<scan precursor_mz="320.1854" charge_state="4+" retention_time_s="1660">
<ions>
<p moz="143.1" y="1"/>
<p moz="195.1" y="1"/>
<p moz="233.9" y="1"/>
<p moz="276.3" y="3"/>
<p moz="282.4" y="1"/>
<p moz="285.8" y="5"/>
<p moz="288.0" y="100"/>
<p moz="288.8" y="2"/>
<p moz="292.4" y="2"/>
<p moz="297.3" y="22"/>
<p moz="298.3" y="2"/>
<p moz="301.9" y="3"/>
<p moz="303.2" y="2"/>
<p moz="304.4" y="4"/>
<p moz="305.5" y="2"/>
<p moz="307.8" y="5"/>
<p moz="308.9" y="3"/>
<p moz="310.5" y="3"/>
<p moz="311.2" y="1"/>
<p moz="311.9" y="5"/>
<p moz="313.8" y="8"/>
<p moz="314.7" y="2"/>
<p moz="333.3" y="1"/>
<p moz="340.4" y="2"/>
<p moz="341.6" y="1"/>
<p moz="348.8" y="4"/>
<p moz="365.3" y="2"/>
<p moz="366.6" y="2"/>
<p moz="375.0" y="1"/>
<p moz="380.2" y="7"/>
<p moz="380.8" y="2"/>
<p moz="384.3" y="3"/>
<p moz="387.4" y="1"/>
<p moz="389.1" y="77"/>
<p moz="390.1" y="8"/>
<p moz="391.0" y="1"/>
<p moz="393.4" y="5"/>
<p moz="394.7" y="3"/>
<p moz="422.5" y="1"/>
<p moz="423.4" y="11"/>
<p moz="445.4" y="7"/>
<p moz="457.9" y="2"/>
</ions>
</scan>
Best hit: GHIEKNPLLEK [0.40]; GHPAAKVDILEK [0.30]; another sequence or form [0.30]
The evidence is split between these peptides.
Assigned peaks, taking the likeliest candidate:
389.1 → y3
297.3 → b8 3+
390.1 → y3 isotope

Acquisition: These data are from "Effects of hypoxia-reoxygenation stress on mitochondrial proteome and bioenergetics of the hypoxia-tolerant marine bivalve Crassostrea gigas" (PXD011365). Species: Magallana gigas. Conditions of this sample: material: gill mitochondria; extract: phosphoprotein-enriched mitochondrial proteins. For digestion, trypsin was used. Method used for fragmentation: CID. Fragment tolerance: 0.5 m/z.